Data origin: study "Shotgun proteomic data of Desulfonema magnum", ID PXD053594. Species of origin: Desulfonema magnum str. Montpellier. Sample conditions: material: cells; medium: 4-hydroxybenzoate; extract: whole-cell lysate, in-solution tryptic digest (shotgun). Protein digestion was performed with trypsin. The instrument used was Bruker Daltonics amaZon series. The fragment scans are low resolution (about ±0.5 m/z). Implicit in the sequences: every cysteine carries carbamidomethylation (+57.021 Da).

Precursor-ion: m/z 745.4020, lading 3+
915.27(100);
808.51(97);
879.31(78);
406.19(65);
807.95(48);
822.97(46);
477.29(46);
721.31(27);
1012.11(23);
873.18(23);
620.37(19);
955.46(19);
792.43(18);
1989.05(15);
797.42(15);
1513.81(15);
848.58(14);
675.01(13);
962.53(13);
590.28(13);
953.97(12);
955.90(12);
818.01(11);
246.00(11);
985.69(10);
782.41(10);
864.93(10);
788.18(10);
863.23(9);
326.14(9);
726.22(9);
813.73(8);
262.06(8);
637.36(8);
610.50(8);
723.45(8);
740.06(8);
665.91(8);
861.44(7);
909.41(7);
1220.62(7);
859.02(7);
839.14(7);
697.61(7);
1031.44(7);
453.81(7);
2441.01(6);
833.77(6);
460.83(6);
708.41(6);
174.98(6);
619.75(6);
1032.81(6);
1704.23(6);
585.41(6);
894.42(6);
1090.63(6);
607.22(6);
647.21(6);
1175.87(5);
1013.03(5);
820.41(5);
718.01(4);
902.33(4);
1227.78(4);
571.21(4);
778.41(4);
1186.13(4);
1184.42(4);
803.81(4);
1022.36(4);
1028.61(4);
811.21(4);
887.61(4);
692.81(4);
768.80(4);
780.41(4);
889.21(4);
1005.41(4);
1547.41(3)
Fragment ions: 174.98 (y1); 246.00 (y2); 406.19 (y3); 477.29 (y4); 590.28 (y5); 721.31 (y6); 792.43 (y7); 637.36 (y12++); 807.95 (y15++); 873.18 (y16++); 955.46 (y17++); 326.14 (b3); 620.37 (b5); 848.58 (b7); 1513.81 (b14); 822.97 (b15++); 879.31 (b16++); 915.27 (b17++); 1989.05 (b18); 585.41 (b10-H2O++); 820.41 (a7); 864.93 (y16-NH3++ or y16-H2O++)
Best candidate: VIIYMPMIPEAAIAMLACAR (99%)
Elemental formula: C100H168N24O25S4
Share of listed intensity explained: 55%
Cleavages seen: 12 of 19
Observed mass: 2233.184 Da
Order not shown by the fragments: V1-I3, P6-M7, P9-I13